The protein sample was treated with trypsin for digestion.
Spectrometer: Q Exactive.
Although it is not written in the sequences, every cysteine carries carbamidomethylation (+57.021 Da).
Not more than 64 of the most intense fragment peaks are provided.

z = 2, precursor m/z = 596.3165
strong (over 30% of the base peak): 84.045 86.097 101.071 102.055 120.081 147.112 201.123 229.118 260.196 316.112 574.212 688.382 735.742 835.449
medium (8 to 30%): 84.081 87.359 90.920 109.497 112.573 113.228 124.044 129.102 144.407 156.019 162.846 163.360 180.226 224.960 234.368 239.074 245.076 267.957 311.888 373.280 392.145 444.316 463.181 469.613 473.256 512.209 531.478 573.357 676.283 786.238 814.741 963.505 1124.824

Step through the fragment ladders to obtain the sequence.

Precursor m/z 596.3165, charge 2+, neutral mass 1190.618 Da.

y ladder from the C-terminus, baseline water + proton = 19.018:
y1 147.112: +128.094 = K
y2 260.196: +113.084 = L/I
y3 373.280: +113.084 = L/I
y4 444.316: +71.036 = A
y5 573.357: +129.041 = E
y6 688.382: +115.025 = D
y7 835.449: +147.067 = F
y8 963.505: +128.056 = Q
The last y ion falls 228.12 short of MH+, which corresponds to possibly D + L/I, or E + V (order not shown)

Partial sequence: [gap 228.12]QFDEALLK. I and L are not distinguished.

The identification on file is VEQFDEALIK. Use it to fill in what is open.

The gap of 228.12 is VE, calculated 228.111.
Whole peptide: calculated 1190.618 Da, measured 1190.618.

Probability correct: 0.99
Marked peaks: y1 at 147.112, y2 at 260.196, y3 at 373.280, y4 at 444.316, y5 at 573.357, y6 at 688.382, y7 at 835.449, y8 at 963.505, b2 at 229.118, y1-18 at 129.102, y8-18^2+ at 473.256, a2 at 201.123, internal DE at 245.076, internal DEA at 316.112, internal FDE at 392.145, internal FDEA at 463.181, imm E-18 at 84.045, imm K-17 at 84.081, imm L/I at 86.097, imm Q at 101.071, imm E at 102.055, imm F at 120.081